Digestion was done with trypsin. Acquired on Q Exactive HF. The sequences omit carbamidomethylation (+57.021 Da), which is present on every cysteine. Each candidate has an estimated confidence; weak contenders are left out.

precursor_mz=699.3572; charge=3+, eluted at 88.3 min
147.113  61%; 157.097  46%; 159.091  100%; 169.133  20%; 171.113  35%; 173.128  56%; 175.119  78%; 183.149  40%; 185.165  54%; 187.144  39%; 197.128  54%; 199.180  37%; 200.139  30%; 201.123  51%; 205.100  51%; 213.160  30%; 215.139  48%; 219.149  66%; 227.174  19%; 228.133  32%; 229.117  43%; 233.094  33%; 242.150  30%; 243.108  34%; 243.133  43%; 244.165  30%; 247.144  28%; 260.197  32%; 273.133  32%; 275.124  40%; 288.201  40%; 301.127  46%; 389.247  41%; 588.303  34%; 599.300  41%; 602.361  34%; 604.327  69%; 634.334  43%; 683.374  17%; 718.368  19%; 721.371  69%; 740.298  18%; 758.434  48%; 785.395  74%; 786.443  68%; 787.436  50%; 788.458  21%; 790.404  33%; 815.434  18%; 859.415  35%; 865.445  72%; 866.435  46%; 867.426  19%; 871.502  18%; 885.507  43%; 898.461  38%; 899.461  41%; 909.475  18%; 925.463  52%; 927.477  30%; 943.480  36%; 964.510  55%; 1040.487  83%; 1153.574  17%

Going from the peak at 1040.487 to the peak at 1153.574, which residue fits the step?
The separation is 113.087, consistent with leucine or isoleucine (L/I) at residue mass 113.084.

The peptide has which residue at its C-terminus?
Lysine, symbol K.

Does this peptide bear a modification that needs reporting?
No modification to report.

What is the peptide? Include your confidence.
1. TMLELLNQLDGFSSTADIK: 99%

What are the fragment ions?
- 147.11: y1
- 205.10: a2
- 233.09: b2
- 260.20: y2
- 588.30: b5
- 634.33: y6
- 683.37: b6-H2O
- 721.37: y7
- 787.44: a7
- 815.43: b7
- 867.43: y16-NH3++
- 925.46: y9
- 943.48: b8
- 1040.49: y10
- 1153.57: y11

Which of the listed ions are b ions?
b2, b5, b7 and b8.

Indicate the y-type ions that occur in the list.
y1, y2, y6, y7, y9, y10 and y11.